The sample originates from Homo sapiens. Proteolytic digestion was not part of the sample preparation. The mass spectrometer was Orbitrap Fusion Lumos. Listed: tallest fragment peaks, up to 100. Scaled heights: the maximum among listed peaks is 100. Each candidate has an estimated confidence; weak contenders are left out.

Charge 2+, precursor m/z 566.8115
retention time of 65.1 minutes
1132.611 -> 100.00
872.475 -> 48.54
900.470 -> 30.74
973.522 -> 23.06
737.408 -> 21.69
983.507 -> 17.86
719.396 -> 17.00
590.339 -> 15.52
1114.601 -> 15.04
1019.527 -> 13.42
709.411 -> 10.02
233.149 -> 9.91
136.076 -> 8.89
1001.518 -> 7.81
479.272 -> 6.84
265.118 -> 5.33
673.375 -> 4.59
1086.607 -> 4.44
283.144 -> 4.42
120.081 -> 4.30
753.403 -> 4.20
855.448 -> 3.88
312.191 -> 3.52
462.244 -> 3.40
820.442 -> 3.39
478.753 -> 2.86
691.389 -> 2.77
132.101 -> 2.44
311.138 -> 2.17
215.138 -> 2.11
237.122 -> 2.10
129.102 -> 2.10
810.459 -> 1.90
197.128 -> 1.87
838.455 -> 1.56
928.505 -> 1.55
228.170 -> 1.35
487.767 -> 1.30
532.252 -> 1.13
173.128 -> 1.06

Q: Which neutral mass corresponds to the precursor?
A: 1131.608 Da [(m/z − 1.00728) × 2].

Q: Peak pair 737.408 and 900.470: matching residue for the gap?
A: The separation is 163.062, consistent with tyrosine (Y) at residue mass 163.063.

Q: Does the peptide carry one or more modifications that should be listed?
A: No reportable modification.

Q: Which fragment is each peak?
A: {"1132.611": "precursor", "872.475": "a(7)", "900.470": "b(7)", "973.522": "a(8)", "737.408": "b(6)", "983.507": "b(8)-H2O", "719.396": "b(6)-H2O", "590.339": "b(5)", "709.411": "a(6)", "233.149": "y(2)", "136.076": "immonium Y", "1001.518": "b(8)", "120.081": "immonium F", "462.244": "b(4)", "132.101": "y(1)", "215.138": "y(2)-H2O"}

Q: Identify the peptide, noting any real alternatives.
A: RAYAKFYTL - confident

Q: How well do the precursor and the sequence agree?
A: The expected m/z is 566.8111, making the error +0.7 ppm.